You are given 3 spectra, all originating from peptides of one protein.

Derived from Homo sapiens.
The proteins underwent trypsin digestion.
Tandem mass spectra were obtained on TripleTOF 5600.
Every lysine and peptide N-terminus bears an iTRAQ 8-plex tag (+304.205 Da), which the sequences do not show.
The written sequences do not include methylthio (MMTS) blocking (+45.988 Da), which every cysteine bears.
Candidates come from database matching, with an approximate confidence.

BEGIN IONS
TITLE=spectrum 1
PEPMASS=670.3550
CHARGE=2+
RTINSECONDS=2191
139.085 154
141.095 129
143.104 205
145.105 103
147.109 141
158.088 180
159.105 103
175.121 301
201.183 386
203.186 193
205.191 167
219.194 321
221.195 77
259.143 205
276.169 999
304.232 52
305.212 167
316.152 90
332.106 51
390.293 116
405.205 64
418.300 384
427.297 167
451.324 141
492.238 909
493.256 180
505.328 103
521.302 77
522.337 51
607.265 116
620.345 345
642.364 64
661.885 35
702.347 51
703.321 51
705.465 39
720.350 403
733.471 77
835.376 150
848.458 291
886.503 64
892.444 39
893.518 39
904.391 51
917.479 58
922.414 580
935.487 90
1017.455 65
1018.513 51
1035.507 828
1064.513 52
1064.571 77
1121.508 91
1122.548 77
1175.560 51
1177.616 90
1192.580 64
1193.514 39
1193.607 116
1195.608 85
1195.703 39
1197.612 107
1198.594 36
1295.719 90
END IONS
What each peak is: 175.121 = y1; 276.169 = y2; 405.205 = y3; 492.238 = y4; 607.265 = y5; 720.350 = y6; 835.376 = y7; 922.414 = y8; 418.300 = b1; 505.328 = b2; 620.345 = b3; 848.458 = b5; 935.487 = b6; 259.143 = y2-NH3; 702.347 = y6-H2O; 703.321 = y6-NH3; 904.391 = y8-H2O; 917.479 = b6-H2O; 316.152 = int(SDL); 332.106 = int(DSE); 305.212 = whole tag
First choice: LSDLDSETR (high)

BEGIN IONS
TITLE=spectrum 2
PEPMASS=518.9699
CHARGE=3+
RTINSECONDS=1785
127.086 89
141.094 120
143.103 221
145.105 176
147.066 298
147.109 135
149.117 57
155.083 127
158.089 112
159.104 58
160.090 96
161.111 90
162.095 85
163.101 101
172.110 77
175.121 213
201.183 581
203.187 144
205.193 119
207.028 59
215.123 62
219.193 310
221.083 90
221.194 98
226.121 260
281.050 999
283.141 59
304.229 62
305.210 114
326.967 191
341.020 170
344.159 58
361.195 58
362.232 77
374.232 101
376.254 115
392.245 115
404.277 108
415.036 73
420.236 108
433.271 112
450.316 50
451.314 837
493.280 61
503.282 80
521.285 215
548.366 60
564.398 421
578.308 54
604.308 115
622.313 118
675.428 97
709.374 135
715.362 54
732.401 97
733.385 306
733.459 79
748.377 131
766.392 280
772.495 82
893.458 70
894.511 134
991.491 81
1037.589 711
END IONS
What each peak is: 451.314 = y1; 564.398 = y2; 392.245 = b1; 521.285 = b2; 709.374 = b4; 766.392 = b5; 991.491 = b7; 675.428 = y3-NH3; 772.495 = y4-NH3; 503.282 = b2-H2O; 748.377 = b5-H2O; 283.141 = int(GPQ); 305.210 = whole tag
First choice: SETSGPQIK (high)

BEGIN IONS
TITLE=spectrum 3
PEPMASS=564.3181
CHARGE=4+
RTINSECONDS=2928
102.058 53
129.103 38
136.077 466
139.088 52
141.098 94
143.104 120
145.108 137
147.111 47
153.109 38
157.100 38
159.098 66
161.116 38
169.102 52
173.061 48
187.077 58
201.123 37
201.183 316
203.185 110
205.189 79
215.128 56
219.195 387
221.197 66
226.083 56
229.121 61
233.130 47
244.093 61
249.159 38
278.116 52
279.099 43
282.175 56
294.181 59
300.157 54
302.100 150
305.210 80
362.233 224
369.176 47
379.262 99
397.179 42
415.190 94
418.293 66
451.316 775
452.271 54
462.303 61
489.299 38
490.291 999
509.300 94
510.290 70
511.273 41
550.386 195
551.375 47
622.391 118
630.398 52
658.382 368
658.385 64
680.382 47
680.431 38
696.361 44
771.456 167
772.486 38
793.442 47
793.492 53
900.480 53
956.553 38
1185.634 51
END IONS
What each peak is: 451.316 = y1; 550.386 = y2; 362.233 = b1; 490.291 = b2; 658.382 = b4; 771.456 = b5; 1185.634 = b9; 226.083 = int(NE-H2O); 244.093 = int(NE); 302.100 = int(DGE); 510.290 = int(PAIID); 136.077 = Y immonium; 305.210 = whole tag
First choice: GQPAIIDGELYNEVK (high)

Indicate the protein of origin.
Nuclear migration protein nudC (NUDC, Q9Y266).

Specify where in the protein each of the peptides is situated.
SETSGPQIK (97-105), GQPAIIDGELYNEVK (213-227), LSDLDSETR (276-284).

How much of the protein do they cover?
The covered part amounts to 33 of 331 residues (10%).